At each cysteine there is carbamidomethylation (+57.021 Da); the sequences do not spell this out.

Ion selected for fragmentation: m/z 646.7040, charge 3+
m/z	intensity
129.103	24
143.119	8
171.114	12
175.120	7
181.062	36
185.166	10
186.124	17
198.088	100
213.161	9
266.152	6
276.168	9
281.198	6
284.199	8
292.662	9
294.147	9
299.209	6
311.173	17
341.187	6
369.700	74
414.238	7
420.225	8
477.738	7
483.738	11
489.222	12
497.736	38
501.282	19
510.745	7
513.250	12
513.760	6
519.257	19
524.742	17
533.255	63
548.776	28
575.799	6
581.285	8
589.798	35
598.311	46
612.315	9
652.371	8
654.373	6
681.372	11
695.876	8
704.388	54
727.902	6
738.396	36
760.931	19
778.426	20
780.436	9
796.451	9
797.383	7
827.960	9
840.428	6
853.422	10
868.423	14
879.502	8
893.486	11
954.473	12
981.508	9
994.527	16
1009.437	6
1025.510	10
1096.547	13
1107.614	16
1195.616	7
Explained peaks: y1 +R at 175.120, y12 2+ at 654.373, y13 2+ +F at 727.902, y14 2+ +T at 778.426, y15 2+ +V at 827.960, b2 +VA at 171.114, b3 +L at 284.199, a2 at 143.119
Sequence: VALVTFNSAAHNKPSLIR
Probability: 0.90
Intensity explained: 7%
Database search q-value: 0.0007
Species: Homo sapiens
Order not fixed by the main ion series: V1-A2, N7-I17
Probable second peptide in the scan: GKLDVQFSGLTK (2+), giving b2 at 186.124, b3 at 299.209, b4 at 414.238, y6 at 652.371, y7 at 780.436, y8 at 879.502, y9 at 994.527, y10 at 1107.614

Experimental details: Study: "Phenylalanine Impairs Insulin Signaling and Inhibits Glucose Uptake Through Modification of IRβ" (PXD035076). Origin (species): Homo sapiens. For digestion, trypsin was used. Acquired on Orbitrap Fusion Lumos with HCD.